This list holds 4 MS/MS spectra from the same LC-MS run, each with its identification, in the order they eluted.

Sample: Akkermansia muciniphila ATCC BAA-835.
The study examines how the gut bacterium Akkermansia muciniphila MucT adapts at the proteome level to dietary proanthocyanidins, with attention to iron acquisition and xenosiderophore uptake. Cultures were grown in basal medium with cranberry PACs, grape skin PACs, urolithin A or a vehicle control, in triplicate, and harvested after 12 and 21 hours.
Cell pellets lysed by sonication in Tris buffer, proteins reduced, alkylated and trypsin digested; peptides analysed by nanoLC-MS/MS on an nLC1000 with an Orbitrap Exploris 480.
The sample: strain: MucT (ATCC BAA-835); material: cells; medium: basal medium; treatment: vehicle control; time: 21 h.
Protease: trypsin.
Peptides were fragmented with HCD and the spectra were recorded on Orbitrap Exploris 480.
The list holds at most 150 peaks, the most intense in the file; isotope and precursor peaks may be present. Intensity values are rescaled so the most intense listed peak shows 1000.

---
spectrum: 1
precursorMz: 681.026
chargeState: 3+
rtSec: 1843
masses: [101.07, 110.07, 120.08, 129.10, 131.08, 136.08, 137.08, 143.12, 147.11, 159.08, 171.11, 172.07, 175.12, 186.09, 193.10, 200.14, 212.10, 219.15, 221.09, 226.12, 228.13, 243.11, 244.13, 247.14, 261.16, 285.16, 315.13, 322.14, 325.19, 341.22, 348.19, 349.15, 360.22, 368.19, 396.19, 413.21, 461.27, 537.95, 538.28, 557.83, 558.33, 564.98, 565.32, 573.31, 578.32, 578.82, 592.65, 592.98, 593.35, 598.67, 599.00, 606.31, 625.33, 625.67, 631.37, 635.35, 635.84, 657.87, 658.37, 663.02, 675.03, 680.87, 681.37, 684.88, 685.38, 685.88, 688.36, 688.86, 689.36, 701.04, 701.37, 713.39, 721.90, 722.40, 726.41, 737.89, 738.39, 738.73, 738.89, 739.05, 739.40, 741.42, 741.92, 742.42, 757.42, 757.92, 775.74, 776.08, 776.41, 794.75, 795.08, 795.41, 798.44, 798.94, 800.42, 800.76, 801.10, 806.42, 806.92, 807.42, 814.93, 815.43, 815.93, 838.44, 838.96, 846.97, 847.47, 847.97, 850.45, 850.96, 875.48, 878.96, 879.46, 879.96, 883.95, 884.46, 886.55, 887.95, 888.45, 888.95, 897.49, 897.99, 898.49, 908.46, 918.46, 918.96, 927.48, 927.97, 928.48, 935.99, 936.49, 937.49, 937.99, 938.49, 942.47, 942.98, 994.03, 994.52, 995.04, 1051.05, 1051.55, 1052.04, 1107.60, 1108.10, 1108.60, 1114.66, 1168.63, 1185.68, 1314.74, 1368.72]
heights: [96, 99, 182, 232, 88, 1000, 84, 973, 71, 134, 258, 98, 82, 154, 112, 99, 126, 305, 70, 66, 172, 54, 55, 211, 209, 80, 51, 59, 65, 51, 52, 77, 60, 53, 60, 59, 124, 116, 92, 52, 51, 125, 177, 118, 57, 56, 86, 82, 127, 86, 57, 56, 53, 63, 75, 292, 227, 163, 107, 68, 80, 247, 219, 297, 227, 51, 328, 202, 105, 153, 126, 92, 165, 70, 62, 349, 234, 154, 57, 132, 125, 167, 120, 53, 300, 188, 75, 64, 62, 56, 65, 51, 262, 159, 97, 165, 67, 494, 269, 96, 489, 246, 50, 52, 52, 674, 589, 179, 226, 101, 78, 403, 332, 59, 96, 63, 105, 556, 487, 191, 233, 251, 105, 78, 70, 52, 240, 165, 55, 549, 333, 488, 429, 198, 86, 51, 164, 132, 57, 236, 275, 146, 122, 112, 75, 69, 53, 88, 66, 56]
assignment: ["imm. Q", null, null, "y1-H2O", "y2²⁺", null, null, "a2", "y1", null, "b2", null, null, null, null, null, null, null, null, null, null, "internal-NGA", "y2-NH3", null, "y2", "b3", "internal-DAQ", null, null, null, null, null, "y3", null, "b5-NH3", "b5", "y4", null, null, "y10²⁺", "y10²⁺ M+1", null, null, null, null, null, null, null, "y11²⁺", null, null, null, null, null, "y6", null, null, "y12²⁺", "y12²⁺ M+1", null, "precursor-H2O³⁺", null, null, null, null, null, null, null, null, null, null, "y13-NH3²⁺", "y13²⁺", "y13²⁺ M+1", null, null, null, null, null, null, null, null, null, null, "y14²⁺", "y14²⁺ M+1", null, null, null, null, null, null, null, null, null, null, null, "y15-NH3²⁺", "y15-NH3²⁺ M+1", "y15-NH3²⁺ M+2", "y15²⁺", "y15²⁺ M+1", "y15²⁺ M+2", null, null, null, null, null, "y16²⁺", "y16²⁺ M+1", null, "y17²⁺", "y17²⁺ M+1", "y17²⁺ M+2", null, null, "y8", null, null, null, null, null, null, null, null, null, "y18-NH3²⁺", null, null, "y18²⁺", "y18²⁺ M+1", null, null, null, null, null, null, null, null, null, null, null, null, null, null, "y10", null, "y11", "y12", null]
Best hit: GINGADAQEALDRVGITVNK, probability 0.99
Cleavages seen: 15 of 19; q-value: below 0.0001; From protein: Serine hydroxymethyltransferase (glyA, B2UM06); Organism: Akkermansia muciniphila

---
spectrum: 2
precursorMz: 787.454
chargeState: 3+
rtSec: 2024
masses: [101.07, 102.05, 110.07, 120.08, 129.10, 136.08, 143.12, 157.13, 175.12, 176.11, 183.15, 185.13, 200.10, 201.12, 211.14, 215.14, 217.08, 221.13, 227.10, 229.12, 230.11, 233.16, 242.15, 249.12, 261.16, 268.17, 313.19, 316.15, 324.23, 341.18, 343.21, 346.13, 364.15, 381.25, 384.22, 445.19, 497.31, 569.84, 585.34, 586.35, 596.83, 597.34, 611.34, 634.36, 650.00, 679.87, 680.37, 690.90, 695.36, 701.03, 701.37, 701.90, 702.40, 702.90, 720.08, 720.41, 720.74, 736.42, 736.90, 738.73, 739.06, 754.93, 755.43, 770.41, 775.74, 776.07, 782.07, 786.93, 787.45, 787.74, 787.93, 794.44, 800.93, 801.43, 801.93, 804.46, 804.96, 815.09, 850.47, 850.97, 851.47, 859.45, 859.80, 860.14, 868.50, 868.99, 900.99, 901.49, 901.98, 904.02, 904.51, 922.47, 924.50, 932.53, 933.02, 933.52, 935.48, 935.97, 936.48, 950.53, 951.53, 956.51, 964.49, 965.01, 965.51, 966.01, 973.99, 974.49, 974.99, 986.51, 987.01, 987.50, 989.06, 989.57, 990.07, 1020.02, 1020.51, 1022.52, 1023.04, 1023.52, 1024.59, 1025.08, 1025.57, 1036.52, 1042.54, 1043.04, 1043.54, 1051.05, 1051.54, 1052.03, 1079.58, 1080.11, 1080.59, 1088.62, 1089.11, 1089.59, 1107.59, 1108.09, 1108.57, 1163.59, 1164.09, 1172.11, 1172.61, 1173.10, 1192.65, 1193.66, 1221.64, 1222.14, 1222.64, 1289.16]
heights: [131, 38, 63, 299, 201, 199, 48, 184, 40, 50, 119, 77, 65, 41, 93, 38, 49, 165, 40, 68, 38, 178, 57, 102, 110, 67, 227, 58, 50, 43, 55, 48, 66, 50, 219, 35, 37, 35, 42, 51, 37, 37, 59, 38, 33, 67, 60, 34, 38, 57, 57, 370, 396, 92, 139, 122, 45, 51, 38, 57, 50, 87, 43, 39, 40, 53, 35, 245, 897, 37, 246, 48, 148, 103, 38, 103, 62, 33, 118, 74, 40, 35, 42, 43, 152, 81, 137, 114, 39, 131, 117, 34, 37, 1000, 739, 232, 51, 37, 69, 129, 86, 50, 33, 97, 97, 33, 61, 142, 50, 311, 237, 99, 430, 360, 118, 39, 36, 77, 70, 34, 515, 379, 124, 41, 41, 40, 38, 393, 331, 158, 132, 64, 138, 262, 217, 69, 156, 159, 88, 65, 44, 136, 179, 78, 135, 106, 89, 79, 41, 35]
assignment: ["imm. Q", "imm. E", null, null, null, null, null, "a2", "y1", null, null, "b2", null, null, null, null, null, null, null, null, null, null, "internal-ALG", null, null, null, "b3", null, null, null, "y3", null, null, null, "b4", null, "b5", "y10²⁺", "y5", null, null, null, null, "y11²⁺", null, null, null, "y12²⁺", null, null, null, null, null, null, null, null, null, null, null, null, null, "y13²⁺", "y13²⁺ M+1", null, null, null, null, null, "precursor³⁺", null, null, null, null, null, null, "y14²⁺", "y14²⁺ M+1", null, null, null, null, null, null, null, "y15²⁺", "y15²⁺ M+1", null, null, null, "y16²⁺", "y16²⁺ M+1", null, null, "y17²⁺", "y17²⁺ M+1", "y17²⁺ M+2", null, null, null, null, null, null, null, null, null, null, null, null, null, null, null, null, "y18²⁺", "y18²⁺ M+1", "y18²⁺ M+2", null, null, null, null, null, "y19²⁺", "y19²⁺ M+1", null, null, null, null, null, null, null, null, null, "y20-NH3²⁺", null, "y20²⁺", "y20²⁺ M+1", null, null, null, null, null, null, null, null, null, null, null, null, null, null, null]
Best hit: AIQALGAQVQIERGNLIIEAPR, probability 0.99
Cleavages seen: 14 of 21; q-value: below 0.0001; From protein: UDP-N-acetylglucosamine 1-carboxyvinyltransferase (murA, B2UNJ3); Organism: Akkermansia muciniphila
Probable co-eluting peptide: GLPILEGVELNKYK, 2+, precursor 786.95. Ions: b3 = 268.17, b4 = 381.25, y6 = 794.44, y8 = 950.53, y9 = 1079.58, y10 = 1192.65

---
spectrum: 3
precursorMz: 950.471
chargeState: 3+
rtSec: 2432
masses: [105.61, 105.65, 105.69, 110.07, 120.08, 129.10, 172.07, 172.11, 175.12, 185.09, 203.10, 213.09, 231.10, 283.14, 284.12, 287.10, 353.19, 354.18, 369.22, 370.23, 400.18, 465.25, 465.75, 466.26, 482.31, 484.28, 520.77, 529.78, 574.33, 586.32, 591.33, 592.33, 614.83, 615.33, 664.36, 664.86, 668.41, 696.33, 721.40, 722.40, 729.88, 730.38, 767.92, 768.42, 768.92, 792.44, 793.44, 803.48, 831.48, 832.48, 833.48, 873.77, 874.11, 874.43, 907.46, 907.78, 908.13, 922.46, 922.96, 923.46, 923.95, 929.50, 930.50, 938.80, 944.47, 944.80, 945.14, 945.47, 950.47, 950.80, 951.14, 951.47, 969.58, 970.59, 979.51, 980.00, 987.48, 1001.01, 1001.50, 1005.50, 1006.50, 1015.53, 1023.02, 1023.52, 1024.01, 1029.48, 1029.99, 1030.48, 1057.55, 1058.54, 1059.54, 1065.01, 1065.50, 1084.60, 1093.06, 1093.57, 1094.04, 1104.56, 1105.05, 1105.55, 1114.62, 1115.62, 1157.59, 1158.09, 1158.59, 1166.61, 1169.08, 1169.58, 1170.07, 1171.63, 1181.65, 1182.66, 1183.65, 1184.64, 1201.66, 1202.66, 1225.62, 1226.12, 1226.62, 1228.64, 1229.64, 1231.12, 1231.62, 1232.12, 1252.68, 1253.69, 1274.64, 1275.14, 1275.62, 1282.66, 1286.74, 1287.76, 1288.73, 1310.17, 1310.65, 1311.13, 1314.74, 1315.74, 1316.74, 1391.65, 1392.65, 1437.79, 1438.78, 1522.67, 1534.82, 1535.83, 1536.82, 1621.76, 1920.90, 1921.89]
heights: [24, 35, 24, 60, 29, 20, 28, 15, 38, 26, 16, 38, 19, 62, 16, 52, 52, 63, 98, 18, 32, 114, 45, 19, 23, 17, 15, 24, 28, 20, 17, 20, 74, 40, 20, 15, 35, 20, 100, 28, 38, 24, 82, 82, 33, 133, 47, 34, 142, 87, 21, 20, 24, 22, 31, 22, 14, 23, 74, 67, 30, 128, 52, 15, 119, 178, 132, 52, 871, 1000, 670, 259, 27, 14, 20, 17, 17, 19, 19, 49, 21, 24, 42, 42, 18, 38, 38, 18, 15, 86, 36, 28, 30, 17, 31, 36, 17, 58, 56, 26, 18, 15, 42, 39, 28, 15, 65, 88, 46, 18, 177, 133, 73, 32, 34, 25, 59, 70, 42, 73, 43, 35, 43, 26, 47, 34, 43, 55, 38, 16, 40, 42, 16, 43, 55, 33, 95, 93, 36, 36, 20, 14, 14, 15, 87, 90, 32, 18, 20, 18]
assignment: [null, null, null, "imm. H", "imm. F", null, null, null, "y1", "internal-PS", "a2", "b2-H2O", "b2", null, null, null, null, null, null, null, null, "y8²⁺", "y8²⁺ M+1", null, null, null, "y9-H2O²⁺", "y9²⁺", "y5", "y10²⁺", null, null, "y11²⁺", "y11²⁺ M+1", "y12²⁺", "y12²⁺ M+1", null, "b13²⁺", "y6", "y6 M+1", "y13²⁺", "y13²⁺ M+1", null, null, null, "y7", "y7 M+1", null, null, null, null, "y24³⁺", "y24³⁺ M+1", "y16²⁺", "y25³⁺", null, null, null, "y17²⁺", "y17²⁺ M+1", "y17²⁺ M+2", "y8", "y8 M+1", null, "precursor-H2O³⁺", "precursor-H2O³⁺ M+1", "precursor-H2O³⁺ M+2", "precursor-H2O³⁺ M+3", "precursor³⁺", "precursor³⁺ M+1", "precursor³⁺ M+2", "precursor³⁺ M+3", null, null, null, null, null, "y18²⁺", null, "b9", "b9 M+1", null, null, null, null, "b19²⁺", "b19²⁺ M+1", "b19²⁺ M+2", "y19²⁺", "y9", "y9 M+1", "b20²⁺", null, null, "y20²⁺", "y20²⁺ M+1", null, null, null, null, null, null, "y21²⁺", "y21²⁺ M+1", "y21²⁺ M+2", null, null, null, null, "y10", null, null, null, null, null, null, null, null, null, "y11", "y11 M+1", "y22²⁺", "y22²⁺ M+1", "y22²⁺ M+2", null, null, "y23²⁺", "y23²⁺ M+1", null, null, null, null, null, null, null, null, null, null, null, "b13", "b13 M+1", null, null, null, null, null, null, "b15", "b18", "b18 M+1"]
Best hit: ETASFEALRPSSDMVGLEHAFNLATR, probability 0.99
Cleavages seen: 20 of 25; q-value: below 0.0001; From protein: 30S ribosomal protein S1 (Amuc_0247, B2UME1); Organism: Akkermansia muciniphila
Probable co-eluting peptide: LRDVFSIPSVSLPGQAPDTTVSVLPPR, 3+, precursor 950.19. Ions: y3 = 369.22, y4 = 482.31, y6 = 668.41, b7 = 831.48, y9 = 969.58, y10 = 1084.60, b10 = 1114.62, y11 = 1181.65, b11 = 1201.66, b12 = 1314.74, y15 = 1534.82

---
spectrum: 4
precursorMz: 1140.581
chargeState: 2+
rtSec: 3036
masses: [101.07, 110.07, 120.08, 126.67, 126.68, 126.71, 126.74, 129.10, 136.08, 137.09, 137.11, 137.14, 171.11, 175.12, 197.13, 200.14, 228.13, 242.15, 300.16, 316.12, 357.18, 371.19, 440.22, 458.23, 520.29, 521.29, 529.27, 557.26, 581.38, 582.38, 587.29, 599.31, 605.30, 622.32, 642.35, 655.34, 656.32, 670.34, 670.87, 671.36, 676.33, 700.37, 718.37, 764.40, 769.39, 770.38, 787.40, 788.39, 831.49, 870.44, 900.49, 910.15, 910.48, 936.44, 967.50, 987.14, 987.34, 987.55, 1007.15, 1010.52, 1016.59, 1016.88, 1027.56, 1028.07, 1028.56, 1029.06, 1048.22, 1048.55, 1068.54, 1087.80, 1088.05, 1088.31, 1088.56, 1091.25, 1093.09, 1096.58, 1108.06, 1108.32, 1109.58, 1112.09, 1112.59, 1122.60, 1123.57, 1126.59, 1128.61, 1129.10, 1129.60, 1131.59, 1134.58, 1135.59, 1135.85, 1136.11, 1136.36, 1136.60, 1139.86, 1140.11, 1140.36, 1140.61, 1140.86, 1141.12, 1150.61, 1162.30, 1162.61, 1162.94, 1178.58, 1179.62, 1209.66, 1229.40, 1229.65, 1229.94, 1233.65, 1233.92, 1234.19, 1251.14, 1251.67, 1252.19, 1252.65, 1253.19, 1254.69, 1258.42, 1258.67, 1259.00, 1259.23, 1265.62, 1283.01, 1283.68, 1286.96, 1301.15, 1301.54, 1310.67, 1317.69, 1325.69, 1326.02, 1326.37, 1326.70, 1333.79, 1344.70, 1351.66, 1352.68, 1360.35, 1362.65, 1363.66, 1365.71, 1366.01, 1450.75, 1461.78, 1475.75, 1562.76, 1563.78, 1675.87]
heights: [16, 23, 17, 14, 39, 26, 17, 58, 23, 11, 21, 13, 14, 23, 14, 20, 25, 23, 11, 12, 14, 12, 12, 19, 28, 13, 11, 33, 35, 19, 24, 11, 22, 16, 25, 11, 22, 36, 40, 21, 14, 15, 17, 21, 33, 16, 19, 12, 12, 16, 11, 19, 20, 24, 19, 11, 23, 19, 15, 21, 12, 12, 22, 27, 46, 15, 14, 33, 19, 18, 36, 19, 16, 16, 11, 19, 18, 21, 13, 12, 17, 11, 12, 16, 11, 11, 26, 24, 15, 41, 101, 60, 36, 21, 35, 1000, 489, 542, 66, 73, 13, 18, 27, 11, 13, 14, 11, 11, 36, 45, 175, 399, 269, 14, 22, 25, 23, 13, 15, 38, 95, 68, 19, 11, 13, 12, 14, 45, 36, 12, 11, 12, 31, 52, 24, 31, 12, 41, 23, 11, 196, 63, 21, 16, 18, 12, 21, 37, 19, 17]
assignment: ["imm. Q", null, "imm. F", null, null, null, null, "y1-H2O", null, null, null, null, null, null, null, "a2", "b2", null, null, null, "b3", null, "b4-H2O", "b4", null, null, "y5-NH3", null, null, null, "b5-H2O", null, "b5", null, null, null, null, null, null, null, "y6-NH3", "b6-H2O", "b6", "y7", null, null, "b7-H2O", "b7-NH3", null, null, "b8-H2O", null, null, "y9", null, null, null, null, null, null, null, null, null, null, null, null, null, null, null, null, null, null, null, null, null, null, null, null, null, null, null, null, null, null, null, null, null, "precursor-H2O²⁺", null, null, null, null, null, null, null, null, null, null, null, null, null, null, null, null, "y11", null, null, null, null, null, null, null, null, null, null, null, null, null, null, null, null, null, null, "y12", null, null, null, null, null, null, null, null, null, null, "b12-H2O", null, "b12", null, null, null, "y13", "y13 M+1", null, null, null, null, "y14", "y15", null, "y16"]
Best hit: NLETFLSLPSLEGDAFEQAAK, probability 0.99
Cleavages seen: 11 of 20; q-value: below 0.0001; From protein: L-fucose transporter (Amuc_1833, B2UN40); Organism: Akkermansia muciniphila